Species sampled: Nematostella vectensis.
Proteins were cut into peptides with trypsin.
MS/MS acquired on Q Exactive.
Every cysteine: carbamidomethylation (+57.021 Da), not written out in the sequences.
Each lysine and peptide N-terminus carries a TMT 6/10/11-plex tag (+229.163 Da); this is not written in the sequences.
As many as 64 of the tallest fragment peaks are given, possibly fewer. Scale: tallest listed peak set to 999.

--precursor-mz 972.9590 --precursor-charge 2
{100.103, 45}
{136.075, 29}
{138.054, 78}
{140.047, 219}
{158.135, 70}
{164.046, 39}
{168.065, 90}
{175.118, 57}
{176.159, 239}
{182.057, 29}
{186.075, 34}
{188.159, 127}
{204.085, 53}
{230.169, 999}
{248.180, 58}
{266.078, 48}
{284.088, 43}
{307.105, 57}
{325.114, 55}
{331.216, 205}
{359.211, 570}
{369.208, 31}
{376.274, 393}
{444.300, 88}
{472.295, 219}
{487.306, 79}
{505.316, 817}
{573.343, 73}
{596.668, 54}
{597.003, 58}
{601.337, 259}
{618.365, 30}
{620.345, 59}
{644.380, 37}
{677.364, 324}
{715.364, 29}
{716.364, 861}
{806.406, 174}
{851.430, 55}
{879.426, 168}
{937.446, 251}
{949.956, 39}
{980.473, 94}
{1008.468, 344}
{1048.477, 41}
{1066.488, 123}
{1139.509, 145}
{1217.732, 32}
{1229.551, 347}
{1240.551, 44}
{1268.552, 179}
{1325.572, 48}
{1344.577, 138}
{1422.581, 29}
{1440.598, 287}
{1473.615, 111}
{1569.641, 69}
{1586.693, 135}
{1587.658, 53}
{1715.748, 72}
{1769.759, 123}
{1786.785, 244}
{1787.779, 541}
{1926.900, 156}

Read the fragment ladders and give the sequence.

The 2+ precursor at m/z 972.9590 corresponds to a neutral mass of 1943.903 Da.

y series, read from the C-terminus, starting from water plus a proton (19.018):
y1 376.274: +357.256 = K(+229.16)
y2 505.316: +129.042 = E
y3 620.345: +115.029 = D
y4 677.364: +57.019 = G
y5 806.406: +129.042 = E
y6 937.446: +131.040 = M
y7 1066.488: +129.042 = E
y8 1229.551: +163.063 = Y
y9 1344.577: +115.026 = D
y10 1473.615: +129.038 = E
y11 1586.693: +113.078 = L/I
Step from the final y ion to the whole peptide (MH+): 358.22 = E with the terminal +229.16

b-ion series, N-terminus onward, starting at 1.007 (a proton):
b1 359.211: +358.204 = E with the terminal +229.16
b2 472.295: +113.084 = L/I
b3 601.337: +129.042 = E
b4 716.364: +115.027 = D
b5 879.426: +163.062 = Y
b6 1008.468: +129.042 = E
b7 1139.509: +131.041 = M
b8 1268.552: +129.043 = E
b9 1325.572: +57.020 = G
b10 1440.598: +115.026 = D
b11 1569.641: +129.043 = E
Delta mass, final b ion to full peptide (MH+ minus water): 357.26 = K(+229.16)

Peptide matched to the spectrum: ELEDYEMEGDEK, computed mass 1943.908 Da. Note that the steps do not separate L from I.

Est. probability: 0.99
Ions assigned: 230.169 intact tag | 716.364 b(4) | 505.316 y(2) | 359.211 b(1) | 376.274 y(1) | 1229.551 y(8) | 1008.468 b(6) | 677.364 y(4) | 1440.598 b(10) | 601.337 b(3) | 937.446 y(6) | 472.295 b(2) | 331.216 a(1) | 1268.552 b(8) | 806.406 y(5) | 879.426 b(5) | 1139.509 b(7) | 1344.577 y(9) | 1586.693 y(11) | 1066.488 y(7) | 1473.615 y(10) | 980.473 a(6) | 444.300 a(2) | 487.306 y(2)-H2O | 573.343 a(3) | 1569.641 b(11) | 620.345 y(3) | 851.430 a(5) | 1325.572 b(9) | 1240.551 a(8) | 1048.477 y(7)-H2O | 136.075 imm. Y | 1422.581 b(10)-H2O